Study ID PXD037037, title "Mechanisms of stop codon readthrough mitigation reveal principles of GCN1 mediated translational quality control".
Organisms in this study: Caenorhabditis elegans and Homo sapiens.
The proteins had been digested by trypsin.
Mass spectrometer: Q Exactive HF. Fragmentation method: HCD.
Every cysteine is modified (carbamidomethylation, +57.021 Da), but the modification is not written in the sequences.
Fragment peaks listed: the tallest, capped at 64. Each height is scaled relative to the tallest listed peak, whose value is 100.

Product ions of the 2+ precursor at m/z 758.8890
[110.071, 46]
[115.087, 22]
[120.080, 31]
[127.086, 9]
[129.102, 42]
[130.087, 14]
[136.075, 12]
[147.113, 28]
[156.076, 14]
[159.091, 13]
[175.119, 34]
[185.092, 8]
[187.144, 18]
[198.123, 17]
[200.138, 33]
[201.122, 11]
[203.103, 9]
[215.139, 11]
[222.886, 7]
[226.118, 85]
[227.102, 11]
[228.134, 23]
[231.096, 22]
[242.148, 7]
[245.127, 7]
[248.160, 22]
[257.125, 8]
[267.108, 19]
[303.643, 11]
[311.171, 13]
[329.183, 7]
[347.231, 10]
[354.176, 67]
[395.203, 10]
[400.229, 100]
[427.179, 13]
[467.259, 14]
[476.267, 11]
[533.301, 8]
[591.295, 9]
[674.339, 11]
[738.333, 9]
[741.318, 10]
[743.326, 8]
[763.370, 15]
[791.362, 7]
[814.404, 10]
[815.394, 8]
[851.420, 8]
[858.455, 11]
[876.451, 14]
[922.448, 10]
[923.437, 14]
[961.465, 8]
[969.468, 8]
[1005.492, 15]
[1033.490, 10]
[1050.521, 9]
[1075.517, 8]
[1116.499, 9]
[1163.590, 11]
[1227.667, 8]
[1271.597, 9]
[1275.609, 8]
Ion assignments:
y1-H2O: 129.10
y1-NH3: 130.09
y1: 147.11
a2: 198.12
b2: 226.12
y2: 248.16
y3: 347.23
b3: 354.18
b4: 467.26
y4: 476.27
y5: 591.30
y6: 738.33
y7: 851.42
y8-CH4SO: 858.46
y8: 922.45
y9-NH3: 1033.49
y9: 1050.52
y10: 1163.59
First choice: PQQIQALM[Oxidation]DEVTK, 0.99
Chemical formula: C64H109N17O23S
Theoretical neutral mass: 1515.7603 Da
Error: +2.1 ppm
Intensity explained: 35%
Backbone bonds with an ion: 11 of 12
Precursor neutral mass: 1515.763 Da
Residues the ladder does not order: P1-Q2